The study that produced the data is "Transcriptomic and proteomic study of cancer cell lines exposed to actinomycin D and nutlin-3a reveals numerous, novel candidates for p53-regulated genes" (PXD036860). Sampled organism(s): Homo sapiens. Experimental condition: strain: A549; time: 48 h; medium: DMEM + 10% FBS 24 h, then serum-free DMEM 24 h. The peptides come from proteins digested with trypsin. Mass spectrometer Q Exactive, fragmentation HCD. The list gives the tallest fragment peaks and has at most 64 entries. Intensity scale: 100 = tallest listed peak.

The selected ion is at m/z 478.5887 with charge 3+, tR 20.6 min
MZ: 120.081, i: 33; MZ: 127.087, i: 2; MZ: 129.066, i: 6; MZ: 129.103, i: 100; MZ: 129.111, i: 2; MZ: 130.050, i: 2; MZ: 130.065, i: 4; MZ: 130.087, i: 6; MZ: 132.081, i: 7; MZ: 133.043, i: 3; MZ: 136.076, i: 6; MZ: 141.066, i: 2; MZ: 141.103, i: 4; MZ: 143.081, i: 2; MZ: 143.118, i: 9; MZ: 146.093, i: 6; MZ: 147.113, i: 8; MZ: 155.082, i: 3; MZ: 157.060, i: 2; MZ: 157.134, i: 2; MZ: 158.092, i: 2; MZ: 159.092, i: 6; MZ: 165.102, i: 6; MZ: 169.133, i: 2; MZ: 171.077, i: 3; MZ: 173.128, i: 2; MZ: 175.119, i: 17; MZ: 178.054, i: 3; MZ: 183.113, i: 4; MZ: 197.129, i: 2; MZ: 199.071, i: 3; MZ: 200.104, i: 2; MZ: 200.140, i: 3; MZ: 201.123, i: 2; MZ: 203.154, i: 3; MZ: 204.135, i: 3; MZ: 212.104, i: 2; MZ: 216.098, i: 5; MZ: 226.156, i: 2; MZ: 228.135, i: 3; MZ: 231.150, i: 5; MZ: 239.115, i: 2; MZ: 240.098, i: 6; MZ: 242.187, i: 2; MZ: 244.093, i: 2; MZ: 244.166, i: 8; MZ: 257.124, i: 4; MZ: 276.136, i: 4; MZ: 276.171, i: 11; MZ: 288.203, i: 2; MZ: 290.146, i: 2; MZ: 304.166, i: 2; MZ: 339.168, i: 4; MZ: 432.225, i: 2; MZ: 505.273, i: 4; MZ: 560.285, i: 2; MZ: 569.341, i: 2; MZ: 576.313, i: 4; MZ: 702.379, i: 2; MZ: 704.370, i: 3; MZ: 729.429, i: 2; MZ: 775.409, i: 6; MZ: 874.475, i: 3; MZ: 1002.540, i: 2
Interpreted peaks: 175.119: y1, 290.146: y2, 505.273: y4, 576.313: y5, 704.370: y6, 775.409: y7, 874.475: y8, 1002.540: y9, 304.166: b2, 432.225: b3, 560.285: b4, 158.092: y1-NH3, 129.103: a1, 276.171: a2, 200.104: internal AQ, 200.140: internal QV-CO, 228.135: internal QV, 257.124: internal QQ, 276.136: internal FQ, 120.081: Imm-F
Potential peptides: {"(cam)-VFQQVAQASKDR": 0.70, "other": 0.30}
Measured neutral mass: 1432.744 Da